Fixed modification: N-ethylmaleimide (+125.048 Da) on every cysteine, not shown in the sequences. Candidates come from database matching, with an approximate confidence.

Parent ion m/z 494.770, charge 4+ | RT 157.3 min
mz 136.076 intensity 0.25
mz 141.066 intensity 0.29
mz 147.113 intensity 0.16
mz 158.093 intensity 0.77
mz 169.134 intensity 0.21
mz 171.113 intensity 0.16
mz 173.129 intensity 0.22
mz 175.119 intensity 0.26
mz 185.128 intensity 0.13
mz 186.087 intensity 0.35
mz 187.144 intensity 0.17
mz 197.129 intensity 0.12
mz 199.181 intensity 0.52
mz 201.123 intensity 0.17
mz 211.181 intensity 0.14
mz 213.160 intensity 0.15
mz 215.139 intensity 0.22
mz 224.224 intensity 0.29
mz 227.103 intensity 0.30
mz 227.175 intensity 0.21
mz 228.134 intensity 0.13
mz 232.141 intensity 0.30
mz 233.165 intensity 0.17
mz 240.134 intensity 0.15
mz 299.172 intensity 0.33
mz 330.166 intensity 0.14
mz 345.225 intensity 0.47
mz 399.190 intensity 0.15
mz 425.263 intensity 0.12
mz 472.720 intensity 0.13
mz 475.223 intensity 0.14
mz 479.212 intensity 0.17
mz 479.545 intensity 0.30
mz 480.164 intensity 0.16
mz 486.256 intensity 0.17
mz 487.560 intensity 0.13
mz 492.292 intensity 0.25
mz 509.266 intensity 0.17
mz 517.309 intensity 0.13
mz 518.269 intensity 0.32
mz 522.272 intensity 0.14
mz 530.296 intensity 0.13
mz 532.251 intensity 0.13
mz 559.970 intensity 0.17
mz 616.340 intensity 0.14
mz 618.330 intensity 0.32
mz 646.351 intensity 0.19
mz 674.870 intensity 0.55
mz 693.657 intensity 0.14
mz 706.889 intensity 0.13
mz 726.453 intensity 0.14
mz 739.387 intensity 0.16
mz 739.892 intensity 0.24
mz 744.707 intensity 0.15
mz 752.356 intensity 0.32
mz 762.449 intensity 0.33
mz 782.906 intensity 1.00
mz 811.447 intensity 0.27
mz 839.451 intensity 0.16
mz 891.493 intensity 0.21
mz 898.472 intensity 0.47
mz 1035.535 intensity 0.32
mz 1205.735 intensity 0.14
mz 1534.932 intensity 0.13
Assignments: y14++ 782.906; a2+ 158.093; y12++ 674.870; y8+ 898.472; b2+ 186.087; b3+ 299.172; y11++ 618.330; y9+ 1035.535; y9++ 518.269; y7+ 811.447; y1+ 175.119; y13++ isotope 739.892; y15+++ 559.970; y9-H2O++ 509.266; y13++ 739.387; y15++ 839.451; int LSE 330.166; y14+++ 522.272; y3+ 425.263
First choice: NALLSELSLHSSEVAHLR - 0.99
Monoisotopic mass: 1975.0487 Da
Matched intensity: 41%
Bond coverage: 11 of 17
From protein: Rho-associated protein kinase (Rok, Q9U779)
Protein positions: 795-812
Organism: Drosophila melanogaster

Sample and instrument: Species sampled: Drosophila melanogaster. Recorded for this sample: strain: S2R+; material: cells; genotype: control knockdown (lacZ dsRNA). Digested with trypsin. Run on Q Exactive Plus, fragmented with HCD.